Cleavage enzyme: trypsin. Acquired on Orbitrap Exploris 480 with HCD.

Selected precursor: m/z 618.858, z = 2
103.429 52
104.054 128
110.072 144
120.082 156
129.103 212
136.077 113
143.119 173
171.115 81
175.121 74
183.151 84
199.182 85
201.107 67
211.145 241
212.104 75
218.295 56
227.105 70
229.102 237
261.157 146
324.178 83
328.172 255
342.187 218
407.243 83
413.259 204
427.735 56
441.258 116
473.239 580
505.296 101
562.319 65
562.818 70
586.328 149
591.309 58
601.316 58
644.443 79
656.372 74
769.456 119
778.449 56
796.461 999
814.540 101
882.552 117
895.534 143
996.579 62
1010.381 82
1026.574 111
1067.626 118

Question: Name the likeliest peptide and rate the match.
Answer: LPMVPLLPDNK
ID confidence: very high, 99%
Could also be: nothing close

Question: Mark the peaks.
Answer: 104.054 imm M, 129.103 y1-H2O, 183.151 a2, 201.107 int. PM-CO, 211.145 b2, 229.102 int. PM, 261.157 y2, 324.178 b3-H2O, 328.172 int. PMV, 342.187 b3, 413.259 a4, 441.258 b4, 473.239 y4, 562.319 y10++, 562.818 y10++ isotope, 586.328 y5, 778.449 y7-H2O, 796.461 y7, 895.534 y8, 1026.574 y9

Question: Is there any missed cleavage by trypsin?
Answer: Zero.